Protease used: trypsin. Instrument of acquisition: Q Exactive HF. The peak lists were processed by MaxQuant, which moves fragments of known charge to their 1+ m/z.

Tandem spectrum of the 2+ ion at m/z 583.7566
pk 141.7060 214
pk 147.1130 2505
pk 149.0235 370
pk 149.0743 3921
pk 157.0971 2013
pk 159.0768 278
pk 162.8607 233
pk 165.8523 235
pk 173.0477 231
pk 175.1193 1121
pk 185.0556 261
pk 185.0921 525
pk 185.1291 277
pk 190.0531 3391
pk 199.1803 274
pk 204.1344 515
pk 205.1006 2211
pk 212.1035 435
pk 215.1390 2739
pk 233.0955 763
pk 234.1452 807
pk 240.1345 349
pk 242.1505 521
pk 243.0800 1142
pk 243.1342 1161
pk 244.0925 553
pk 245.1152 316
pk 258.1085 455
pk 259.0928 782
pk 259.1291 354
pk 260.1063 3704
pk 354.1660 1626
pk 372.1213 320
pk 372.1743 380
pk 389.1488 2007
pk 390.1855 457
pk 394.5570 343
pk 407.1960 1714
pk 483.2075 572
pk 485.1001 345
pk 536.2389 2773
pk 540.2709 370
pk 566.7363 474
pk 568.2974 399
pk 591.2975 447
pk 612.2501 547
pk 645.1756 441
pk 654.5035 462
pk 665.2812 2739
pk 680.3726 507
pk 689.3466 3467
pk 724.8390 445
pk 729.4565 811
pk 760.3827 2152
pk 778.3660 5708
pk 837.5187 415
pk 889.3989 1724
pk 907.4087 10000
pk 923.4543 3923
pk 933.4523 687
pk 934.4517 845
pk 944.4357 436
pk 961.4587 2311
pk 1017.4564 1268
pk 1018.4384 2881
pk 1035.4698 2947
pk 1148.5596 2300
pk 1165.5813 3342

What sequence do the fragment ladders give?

The precursor at m/z 583.7566, charge 2+, has a neutral mass of 1165.499 Da.

y series from the C-terminal end, starting value H2O + H+ (19.018):
y1 147.1130: +128.0952 = K
y3 407.1960: +260.0830 = a gap consistent with E + M
y4 536.2389: +129.0429 = E
y5 665.2812: +129.0423 = E
y6 778.3660: +113.0848 = L/I
y7 907.4087: +129.0427 = E
y8 1035.4698: +128.0611 = Q
Last y -> MH+ (whole peptide): 131.04 = M

b ions read from the N-terminal end; the starting point is a proton (1.007):
b2 260.1063: +259.0990 = a gap consistent with C + R, or M + Q
b3 389.1488: +129.0425 = E

Together the steps give MQELEE{260.0830}K, with each open stretch written as its mass. L is written for L/I.

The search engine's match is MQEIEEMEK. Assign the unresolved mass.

The gap of 260.0830 is ME, calculated 260.083.
Peptide mass: 1165.500 Da (calculated).

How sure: secure
Peak labels: y7 = 907.41, y6 = 778.37, b2 = 260.11, y8 = 1035.47, y8-NH3 = 1018.44, y4 = 536.24, int(EI-CO) = 215.14, y5 = 665.28, y1 = 147.11, b3 = 389.15, y7-H2O = 889.40, y3 = 407.20, int(EIE-H2O) = 354.17, y8-H2O = 1017.46, int(EI) = 243.13, b2-NH3 = 243.08, int(EE) = 259.09, int(QE) = 258.11, int(EIE) = 372.17, y2-NH3 = 259.13, b3-NH3 = 372.12